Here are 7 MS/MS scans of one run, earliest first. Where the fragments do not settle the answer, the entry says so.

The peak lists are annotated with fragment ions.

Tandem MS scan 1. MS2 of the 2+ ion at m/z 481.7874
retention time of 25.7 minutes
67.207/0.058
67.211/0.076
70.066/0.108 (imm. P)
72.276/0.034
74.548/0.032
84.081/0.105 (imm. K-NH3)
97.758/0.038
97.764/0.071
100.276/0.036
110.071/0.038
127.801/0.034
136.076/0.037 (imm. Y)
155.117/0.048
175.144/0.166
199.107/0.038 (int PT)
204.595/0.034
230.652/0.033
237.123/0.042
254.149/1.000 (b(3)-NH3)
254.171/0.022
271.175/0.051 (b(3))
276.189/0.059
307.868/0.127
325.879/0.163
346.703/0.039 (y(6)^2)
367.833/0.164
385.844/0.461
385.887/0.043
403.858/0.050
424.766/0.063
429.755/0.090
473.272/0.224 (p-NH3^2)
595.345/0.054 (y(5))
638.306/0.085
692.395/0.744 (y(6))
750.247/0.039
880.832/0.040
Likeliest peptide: AKAPTYALK, probability 70%
Neutral mass: 961.560 Da

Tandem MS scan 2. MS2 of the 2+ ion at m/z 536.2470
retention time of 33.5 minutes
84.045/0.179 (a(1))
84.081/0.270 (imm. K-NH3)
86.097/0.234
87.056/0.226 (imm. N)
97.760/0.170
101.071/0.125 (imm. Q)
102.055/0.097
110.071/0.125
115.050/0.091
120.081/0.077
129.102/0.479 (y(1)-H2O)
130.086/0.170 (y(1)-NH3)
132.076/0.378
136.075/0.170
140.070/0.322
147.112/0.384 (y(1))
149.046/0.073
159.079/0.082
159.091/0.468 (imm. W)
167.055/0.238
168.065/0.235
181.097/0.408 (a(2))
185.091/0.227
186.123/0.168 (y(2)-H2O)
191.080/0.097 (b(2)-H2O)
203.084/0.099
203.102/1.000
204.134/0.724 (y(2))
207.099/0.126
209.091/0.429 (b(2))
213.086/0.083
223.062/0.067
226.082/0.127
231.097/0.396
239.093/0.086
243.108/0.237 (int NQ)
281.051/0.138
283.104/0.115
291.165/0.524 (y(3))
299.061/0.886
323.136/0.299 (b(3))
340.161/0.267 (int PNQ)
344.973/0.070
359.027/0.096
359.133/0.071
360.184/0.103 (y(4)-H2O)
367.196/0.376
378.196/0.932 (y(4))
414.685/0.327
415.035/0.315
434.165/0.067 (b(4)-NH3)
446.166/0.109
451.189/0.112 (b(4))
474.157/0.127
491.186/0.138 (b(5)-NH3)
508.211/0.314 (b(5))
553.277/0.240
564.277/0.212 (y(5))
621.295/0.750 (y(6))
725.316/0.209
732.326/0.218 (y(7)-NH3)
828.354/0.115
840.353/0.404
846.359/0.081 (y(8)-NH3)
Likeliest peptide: [Gln->pyro-Glu]-QPNQGWSSGK, probability 99%
Modified residues: cyclisation to pyroglutamate on the N-terminus | Precursor error: +1.2 ppm | Protein: Trinucleotide repeat-containing gene 6B protein (TNRC6B, Q9UPQ9) | Neutral mass: 1070.479 Da

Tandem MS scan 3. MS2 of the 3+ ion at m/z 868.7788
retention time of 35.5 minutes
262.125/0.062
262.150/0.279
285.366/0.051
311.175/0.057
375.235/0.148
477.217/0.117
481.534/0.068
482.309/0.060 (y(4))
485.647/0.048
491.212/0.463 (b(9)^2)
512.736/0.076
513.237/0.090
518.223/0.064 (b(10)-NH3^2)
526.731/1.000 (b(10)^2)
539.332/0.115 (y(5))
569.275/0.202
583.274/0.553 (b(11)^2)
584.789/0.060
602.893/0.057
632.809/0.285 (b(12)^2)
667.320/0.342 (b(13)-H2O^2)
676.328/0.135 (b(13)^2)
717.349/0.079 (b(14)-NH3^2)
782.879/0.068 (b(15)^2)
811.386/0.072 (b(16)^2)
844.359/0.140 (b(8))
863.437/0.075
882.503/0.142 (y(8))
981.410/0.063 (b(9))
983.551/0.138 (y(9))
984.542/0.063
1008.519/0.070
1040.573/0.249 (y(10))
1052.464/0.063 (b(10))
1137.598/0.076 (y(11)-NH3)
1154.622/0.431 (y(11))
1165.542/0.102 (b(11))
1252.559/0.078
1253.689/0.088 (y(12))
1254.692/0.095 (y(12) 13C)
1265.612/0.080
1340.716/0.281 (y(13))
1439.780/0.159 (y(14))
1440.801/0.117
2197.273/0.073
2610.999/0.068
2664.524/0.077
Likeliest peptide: FNSHESAAHAIVSVNGTTIEGHVVK, probability 99%
Modified residues: none | Precursor error: +2.1 ppm | Protein: Cytotoxic granule associated RNA binding protein TIA1 (TIA1, P31483) | Neutral mass: 2603.315 Da

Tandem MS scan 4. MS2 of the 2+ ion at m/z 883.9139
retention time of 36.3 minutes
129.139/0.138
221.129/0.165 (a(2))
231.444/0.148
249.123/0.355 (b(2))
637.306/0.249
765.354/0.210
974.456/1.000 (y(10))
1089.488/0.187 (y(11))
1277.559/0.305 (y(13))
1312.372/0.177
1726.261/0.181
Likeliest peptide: TFLQSTDPGDTASAEAR, probability 90%
Modified residues: none | Precursor error: +0.8 ppm | Protein: Zinc finger protein Aiolos (IKZF3, Q9UKT9) | Neutral mass: 1765.813 Da

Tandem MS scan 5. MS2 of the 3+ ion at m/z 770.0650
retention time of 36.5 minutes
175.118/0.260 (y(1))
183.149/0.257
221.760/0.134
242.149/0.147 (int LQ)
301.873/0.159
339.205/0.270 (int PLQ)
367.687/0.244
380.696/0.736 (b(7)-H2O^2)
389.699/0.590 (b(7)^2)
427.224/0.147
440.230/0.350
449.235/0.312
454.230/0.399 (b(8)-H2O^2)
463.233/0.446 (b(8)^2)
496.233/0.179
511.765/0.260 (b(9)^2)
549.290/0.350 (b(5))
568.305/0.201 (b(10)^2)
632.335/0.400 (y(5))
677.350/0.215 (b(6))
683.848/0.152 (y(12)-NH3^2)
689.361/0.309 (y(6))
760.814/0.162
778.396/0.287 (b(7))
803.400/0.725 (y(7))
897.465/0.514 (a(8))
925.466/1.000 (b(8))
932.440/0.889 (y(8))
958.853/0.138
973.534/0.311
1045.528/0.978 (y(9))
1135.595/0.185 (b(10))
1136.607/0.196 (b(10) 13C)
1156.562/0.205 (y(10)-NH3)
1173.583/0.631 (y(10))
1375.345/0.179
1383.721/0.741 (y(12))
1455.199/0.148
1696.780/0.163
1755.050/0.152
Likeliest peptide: RPASHQTFPLQLENGQTVER, probability 99%
Modified residues: none | Precursor error: +0.5 ppm | Protein: Protein argonaute-3 (AGO3, Q9H9G7) | Neutral mass: 2307.173 Da

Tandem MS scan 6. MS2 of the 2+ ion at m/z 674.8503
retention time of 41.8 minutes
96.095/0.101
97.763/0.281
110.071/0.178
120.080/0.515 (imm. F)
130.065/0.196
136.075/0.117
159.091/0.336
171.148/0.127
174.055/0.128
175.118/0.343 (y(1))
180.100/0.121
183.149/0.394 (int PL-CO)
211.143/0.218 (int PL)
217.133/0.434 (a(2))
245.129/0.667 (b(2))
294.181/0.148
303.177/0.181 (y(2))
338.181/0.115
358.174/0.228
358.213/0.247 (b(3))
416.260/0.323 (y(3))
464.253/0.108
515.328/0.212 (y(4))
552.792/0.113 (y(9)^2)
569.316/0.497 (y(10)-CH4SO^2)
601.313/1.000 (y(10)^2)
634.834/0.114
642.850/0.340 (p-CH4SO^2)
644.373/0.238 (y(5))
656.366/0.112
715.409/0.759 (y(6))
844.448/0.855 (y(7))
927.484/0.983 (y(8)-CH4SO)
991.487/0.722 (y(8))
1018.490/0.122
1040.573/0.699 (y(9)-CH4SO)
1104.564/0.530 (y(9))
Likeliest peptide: FPLM[Oxidation]EAEVLQR, probability 99%
Modified residues: oxidation on M4 | Precursor error: +0.3 ppm | Protein: Kelch-like protein 22 (KLHL22, Q53GT1) | Neutral mass: 1347.686 Da

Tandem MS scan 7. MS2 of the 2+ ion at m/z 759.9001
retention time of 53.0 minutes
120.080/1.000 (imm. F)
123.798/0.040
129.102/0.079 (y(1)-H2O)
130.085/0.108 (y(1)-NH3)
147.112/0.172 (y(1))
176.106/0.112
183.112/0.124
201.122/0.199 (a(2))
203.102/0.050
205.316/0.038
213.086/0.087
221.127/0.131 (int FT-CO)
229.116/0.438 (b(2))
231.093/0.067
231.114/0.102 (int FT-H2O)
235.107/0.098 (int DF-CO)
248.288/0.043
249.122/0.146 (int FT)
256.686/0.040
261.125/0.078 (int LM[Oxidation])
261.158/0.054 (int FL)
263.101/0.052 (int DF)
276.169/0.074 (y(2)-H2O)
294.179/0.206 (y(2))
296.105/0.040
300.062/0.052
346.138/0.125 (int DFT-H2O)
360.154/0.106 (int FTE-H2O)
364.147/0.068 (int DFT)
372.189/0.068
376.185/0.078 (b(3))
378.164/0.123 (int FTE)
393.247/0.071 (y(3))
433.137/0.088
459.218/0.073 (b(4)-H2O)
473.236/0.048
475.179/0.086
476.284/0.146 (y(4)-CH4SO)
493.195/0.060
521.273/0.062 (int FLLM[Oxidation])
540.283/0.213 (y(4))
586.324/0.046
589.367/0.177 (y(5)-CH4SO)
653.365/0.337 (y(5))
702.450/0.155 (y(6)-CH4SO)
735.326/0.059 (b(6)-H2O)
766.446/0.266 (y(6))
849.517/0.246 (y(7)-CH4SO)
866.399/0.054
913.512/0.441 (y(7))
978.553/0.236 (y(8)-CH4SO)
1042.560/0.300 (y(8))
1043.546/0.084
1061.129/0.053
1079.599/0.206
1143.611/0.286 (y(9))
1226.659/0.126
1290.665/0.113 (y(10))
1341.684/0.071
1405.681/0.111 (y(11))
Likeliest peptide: IDFTEFLLM[Oxidation]VFK, probability 99%
Modified residues: oxidation on M9 | Precursor error: +1.1 ppm | Protein: Filaggrin (FLG, P20930) | Neutral mass: 1517.786 Da

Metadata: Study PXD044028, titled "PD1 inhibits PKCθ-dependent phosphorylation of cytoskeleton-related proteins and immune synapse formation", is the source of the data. Source species: Homo sapiens. The study asks which intracellular pathways PD1 engagement targets in primary human T cells, using phosphoproteomics and PKCθ co-immunoprecipitation. These runs are PKCθ immunoprecipitates from CD4 T cells triggered with TCR-stimulatory beads carrying PDL1 (PD1 triggering) or a control protein (TACI). The digesting enzyme was trypsin.